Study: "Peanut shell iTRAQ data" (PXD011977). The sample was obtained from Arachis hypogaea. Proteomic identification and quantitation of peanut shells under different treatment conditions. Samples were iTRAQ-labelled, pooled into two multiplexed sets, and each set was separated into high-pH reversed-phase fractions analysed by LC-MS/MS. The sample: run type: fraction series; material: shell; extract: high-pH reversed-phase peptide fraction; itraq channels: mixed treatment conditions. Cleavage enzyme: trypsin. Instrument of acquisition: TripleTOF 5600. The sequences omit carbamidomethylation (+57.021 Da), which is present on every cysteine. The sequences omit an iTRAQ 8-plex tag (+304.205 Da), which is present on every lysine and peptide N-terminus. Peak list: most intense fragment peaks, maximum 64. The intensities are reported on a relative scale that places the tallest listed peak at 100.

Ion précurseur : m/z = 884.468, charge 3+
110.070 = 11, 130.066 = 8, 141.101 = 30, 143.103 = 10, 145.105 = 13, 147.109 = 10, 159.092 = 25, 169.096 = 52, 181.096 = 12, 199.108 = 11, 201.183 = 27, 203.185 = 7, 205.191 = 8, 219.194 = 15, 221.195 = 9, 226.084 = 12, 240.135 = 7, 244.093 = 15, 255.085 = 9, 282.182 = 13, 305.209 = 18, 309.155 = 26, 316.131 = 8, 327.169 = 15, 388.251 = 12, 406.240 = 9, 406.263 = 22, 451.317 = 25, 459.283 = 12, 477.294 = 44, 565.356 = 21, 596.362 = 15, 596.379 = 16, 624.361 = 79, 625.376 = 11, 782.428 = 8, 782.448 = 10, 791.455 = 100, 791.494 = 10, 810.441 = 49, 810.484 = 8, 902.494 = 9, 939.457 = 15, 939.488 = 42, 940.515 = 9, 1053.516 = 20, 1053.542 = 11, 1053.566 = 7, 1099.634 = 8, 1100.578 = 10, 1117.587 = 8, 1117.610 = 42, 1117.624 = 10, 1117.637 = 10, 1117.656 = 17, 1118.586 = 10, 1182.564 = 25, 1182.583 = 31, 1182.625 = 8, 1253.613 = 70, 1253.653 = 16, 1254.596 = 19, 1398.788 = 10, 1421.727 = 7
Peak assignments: internal-AP-CO at 141.10, immonium W at 159.09, internal-AP at 169.10, internal-PT-H2O at 181.10, internal-PT at 199.11, internal-EN-H2O at 226.08, internal-APA at 240.14, internal-EN at 244.09, internal-PAL at 282.18, internal-WE at 316.13, b(1) at 406.26, y(1) at 451.32, b(2)-H2O at 459.28, b(2) at 477.29, y(2) at 565.36, a(3) at 596.38, b(3) at 624.36, a(4) at 782.45, y(4) at 791.46, b(4) at 810.44, y(5)-NH3 at 902.49, b(5) at 939.49, b(6) at 1053.54, y(7)-NH3 at 1100.58, y(7) at 1117.61, b(7) at 1182.56, b(8) at 1253.61, y(10) at 1398.79, b(10) at 1421.73
Sequences that fit:
1) TAFWENEAPALPTQPENK [very strong, 99%]
Modified residues: only the fixed ones
Chemical formula: C106[13C]14H183N29[15N]2O36
Calculated monoisotopic mass: 2650.3852 Da
Protein: HMA domain-containing protein (Ahy_A02g008414, A0A445EEB0)
Neutral mass: 2650.382 Da